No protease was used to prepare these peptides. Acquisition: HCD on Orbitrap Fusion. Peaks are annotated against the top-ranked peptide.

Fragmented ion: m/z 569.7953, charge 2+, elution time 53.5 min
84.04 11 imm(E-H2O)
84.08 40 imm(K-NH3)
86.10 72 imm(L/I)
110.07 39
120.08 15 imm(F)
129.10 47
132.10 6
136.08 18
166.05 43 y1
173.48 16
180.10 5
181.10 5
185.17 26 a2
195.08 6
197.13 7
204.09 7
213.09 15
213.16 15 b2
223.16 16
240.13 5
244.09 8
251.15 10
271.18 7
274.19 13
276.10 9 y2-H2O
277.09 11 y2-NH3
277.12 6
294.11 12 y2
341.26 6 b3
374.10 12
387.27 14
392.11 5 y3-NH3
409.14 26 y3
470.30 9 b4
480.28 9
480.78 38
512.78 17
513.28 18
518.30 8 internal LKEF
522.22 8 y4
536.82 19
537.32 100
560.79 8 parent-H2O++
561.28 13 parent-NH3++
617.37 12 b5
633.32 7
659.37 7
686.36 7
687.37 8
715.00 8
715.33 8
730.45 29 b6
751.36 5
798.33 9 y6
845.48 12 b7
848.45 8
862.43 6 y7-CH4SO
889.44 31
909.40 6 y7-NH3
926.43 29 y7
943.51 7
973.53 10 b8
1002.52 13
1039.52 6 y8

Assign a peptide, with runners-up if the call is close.
VLKEFIDQM[+15.9949]
How sure: 99%